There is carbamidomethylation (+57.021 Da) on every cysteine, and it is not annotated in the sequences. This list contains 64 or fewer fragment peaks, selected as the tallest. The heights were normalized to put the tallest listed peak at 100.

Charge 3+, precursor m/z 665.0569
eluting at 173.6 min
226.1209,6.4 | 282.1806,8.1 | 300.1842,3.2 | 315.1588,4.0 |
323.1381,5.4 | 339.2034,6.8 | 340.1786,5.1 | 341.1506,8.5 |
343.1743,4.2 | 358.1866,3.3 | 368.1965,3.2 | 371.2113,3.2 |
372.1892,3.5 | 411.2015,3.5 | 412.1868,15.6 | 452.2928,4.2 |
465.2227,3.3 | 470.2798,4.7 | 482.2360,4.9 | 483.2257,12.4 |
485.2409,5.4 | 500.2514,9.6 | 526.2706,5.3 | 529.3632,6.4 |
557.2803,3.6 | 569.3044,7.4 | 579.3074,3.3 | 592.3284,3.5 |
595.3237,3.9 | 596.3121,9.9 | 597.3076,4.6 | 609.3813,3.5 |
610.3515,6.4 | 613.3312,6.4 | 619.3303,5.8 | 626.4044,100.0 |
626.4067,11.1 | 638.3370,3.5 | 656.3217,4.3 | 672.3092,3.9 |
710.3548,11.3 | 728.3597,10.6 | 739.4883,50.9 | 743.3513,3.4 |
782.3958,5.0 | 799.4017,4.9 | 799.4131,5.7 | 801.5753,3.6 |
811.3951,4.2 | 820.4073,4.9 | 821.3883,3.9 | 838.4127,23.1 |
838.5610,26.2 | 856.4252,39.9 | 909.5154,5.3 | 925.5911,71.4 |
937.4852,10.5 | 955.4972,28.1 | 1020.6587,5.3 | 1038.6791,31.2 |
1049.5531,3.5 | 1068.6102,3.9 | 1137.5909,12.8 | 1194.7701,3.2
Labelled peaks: y5 at 626.40, y6 +L at 739.49, y7 +V at 838.56, y8 +S at 925.59, y9 +L at 1038.68, y11 +GV at 1194.77, b5 at 500.25, b6 +I at 613.33, b7 +D at 728.36, b8 +A at 799.40, b9 +G at 856.43, b10 +V at 955.50, y5-NH3 at 609.38, y9-H2O at 1020.66, b3-NH3 at 341.15, b4-H2O at 411.20, b4-NH3 at 412.19, b5-H2O at 482.24, b5-NH3 at 483.23, b6-H2O at 595.32, b6-NH3 at 596.31, b7-H2O at 710.35, b9-H2O at 838.41, b10-H2O at 937.49, b12-H2O at 1137.59, int PQ at 226.12, int LPQ at 339.20, int TQAA at 372.19, int LPQL at 452.29
Interpretation: QTQAAIDAGVLSVLPQLLR
Assignment confidence: firm
Chemical formula: C88H153N25O27 | Matched intensity: 76%

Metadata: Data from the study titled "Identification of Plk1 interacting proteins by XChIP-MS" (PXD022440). This one is from Xenopus laevis. Recorded for this sample: material: chromatin immunoprecipitate from sperm nuclei replicated in egg extract; extract: formaldehyde cross-linked chromatin immunoprecipitation, in-gel tryptic digest. Proteolysis: trypsin. Source instrument: TripleTOF 4600.